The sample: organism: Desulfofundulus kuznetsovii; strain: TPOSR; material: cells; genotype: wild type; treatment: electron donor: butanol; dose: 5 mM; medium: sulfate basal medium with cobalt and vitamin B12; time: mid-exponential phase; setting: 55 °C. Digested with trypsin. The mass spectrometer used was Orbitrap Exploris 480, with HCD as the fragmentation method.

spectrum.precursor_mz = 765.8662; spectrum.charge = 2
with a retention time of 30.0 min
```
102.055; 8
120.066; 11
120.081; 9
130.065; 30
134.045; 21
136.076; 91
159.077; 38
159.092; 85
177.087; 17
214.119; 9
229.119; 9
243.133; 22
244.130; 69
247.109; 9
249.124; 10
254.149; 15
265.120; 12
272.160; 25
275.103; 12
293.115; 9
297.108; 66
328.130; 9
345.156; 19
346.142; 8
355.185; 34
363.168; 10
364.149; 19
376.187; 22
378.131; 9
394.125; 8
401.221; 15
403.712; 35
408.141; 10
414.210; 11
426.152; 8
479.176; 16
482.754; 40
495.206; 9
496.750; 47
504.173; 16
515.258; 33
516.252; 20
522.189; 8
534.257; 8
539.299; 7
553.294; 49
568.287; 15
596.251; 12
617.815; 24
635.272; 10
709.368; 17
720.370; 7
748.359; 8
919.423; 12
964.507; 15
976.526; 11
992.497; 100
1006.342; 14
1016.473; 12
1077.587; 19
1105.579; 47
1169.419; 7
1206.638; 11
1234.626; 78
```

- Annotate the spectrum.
  134.045 → y1+ +D
297.108 → y2+ +Y
426.152 → y3+ +E
919.423 → y7+
1016.473 → y8+ +P
414.210 → b4+
515.258 → b5+ +T
709.368 → b7+ +PP
355.185 → b7++
403.712 → b8++ +P
992.497 → b9+ +W
496.750 → b9++
1105.579 → b10+ +L
553.294 → b10++
1234.626 → b11+ +E
617.815 → b11++
408.141 → y3-H2O+
964.507 → a9+
1077.587 → a10+
243.133 → int(LE)
265.120 → int(EY-CO)
275.103 → int(EY-H2O)
293.115 → int(EY)
720.370 → int(PPPWLE)
102.055 → imm. E
136.076 → imm. Y
159.092 → imm. W

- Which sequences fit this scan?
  {"AADRTPPPWLEYD": "near certain"}